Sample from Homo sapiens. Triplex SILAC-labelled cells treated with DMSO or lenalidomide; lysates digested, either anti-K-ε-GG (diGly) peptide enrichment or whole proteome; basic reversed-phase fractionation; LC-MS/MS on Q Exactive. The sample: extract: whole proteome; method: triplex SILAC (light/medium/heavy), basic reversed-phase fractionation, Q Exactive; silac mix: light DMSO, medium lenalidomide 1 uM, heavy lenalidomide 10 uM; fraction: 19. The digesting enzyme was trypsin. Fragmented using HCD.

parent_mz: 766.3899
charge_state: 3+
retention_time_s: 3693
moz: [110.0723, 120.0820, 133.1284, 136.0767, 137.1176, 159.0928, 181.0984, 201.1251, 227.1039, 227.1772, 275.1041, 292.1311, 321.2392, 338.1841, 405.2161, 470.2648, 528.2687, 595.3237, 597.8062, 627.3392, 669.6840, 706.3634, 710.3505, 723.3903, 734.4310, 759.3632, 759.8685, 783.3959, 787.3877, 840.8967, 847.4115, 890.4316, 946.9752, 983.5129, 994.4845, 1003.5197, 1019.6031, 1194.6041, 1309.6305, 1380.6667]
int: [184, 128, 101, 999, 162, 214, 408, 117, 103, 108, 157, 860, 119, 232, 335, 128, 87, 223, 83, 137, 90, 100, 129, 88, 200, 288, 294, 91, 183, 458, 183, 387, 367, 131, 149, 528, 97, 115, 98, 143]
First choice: YQLLVYHADSLFHDKEYR (very high, 99%)
Modified residues: none
Mass error: +8.8 ppm
Backbone bonds with an ion: 13 of 17
Matched peaks: y(2) at 338.18, y(4) at 595.32, y(5) at 710.35, y(6) at 847.41, y(7) at 994.48, y(9) at 1194.60, y(9)(2+) at 597.81, y(10) at 1309.63, y(11) at 1380.67, y(12)(2+) at 759.36, y(13)(2+) at 840.90, y(14)(2+) at 890.43, y(15)(2+) at 946.98, y(16)(2+) at 1003.52, b(2) at 292.13, b(3) at 405.22, b(2)-NH3 at 275.10, int SL at 201.13, int LL at 227.18, imm H at 110.07, imm F at 120.08, imm Y at 136.08, y(12)(2+) iso1 at 759.87